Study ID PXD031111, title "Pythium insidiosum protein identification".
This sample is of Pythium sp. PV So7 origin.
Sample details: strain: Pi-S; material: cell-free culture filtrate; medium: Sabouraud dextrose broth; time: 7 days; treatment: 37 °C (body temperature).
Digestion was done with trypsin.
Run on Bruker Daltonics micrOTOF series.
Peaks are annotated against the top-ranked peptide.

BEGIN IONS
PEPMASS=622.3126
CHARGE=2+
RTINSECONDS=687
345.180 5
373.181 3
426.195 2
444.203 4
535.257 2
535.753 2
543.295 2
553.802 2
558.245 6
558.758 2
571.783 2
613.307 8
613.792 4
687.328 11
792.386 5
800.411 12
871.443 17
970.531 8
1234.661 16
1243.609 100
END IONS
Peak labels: 687.328 -> y5, 871.443 -> y7, 970.531 -> y8, 571.783 -> y10++, 444.203 -> b5, 800.411 -> b8, 426.195 -> b5-H2O, 613.307 -> parent-H2O++, 613.792 -> parent-NH3++, 1243.609 -> parent
Leading candidate: TGDVALKDC[Carbamidomethyl]HK
Confidence: high, 99%
Modifications: carbamidomethylation on C9
Molecular formula: C51H86N16O18S
Monoisotopic mass: 1242.6027 Da
Matched intensity: 79%
Bonds covered: 6 of 10
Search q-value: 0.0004
Protein: Mucin-like protein (P43SY_001114, A0AAD5LNI3)
Location: 166-176
Residues whose order the peaks leave open: G2-D3, K7-D8, C9-K11